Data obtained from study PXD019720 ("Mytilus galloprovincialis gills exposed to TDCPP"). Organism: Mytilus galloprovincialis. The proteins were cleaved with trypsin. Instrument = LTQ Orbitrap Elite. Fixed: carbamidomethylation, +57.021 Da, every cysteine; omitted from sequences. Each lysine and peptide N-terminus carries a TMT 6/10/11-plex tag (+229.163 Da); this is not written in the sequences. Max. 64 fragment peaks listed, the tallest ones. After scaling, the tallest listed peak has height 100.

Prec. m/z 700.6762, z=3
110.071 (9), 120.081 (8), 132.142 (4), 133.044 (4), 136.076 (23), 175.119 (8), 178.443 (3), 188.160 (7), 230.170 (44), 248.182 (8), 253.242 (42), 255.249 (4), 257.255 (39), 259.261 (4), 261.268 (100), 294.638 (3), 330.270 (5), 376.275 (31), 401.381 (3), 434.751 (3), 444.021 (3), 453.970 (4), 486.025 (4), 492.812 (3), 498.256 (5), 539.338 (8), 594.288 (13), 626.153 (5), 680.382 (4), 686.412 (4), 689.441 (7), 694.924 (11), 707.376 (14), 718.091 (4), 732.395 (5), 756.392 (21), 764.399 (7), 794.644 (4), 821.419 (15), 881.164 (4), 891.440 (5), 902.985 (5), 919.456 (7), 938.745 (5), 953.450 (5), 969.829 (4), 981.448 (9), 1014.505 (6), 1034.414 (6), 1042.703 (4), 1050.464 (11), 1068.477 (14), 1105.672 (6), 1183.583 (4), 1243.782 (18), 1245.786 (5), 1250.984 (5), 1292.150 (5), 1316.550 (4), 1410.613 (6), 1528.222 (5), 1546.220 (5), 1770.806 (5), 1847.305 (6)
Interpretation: FCGLGGCSLYGCYK
Confidence in the match: almost certain, 99%
Alternative assignments: none
Modified residues: only the fixed ones
Chemical formula: C87[13C]8H144N20[15N]2O25S3
Calculated monoisotopic mass: 2099.0044 Da
Stretches of unproven order: F1-G3, G11-C12
Peaks accounted for:
- y1 +K, 376.275
- y2 +Y, 539.338
- y4 +GC, 756.392
- y5 +Y, 919.456
- b3 +FCG, 594.288
- b4 +L, 707.376
- b5 +G, 764.399
- b6 +G, 821.419
- b7 +C, 981.448
- b8 +S, 1068.477
- b8-H2O, 1050.464
- a7, 953.450
- imm. F, 120.081
- imm. C(cam), 133.044
- imm. Y, 136.076
- tag ion, 230.170